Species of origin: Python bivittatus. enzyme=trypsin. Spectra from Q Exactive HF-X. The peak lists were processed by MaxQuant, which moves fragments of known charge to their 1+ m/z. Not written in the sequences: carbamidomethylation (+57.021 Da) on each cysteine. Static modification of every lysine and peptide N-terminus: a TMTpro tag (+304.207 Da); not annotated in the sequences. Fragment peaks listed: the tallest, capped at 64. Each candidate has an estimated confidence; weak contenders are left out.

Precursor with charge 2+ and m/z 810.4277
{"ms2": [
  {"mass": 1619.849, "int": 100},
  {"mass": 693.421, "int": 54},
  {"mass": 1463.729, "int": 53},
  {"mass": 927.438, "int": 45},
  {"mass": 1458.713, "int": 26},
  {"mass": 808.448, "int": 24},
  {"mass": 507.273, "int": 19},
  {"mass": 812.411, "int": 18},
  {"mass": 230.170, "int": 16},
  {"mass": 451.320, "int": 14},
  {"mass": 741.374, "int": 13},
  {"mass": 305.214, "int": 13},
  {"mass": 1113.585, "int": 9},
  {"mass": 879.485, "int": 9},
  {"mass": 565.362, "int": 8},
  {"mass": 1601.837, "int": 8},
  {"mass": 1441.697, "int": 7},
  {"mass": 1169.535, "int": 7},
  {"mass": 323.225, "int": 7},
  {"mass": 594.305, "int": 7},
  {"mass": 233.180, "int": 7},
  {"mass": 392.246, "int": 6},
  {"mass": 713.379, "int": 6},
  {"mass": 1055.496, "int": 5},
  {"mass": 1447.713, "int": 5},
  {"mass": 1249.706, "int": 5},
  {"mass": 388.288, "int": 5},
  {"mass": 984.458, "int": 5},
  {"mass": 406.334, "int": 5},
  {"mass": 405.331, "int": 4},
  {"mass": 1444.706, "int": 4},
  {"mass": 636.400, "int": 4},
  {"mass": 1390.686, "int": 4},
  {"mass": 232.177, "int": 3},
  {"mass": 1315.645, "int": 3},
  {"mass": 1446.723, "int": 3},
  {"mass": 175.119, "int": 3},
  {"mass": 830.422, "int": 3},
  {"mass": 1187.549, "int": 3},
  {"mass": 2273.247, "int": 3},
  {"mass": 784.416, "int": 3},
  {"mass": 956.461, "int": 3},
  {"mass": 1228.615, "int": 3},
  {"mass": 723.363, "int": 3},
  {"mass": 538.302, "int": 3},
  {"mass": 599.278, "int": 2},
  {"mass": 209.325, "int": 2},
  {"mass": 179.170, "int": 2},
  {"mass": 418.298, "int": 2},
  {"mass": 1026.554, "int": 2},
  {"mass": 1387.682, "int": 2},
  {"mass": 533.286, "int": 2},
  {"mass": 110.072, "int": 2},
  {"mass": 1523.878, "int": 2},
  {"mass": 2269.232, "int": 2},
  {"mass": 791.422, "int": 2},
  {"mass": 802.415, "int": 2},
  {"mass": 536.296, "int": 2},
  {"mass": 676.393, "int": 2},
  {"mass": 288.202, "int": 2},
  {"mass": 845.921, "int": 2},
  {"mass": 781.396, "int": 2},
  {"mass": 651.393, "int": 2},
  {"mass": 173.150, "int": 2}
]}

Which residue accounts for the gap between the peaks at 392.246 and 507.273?
With a residue mass of 115.027, aspartate (D) matches the gap of 115.027.

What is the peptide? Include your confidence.
SDSFAN[Deamidated]GANK
Reliability: 0.99

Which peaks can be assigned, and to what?
cleaved tag at 305.214; b1 at 392.246; y1 at 451.320; b2 at 507.273; y2 at 565.362; b3 at 594.305; y3 at 636.400; y4-NH3 at 676.393; y4 at 693.421; a4 at 713.379; b4-H2O at 723.363; b4 at 741.374; a5 at 784.416; y5-NH3 at 791.422; y5 at 808.448; b5 at 812.411; y6 at 879.485; b6 at 927.438; a7 at 956.461; b7 at 984.458; y7 at 1026.554; b8 at 1055.496; y8 at 1113.585; b9 at 1169.535; y9 at 1228.615; p at 1619.849

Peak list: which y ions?
y1, y2, y3, y4, y5, y6, y7, y8 and y9.

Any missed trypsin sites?
No missed cleavages.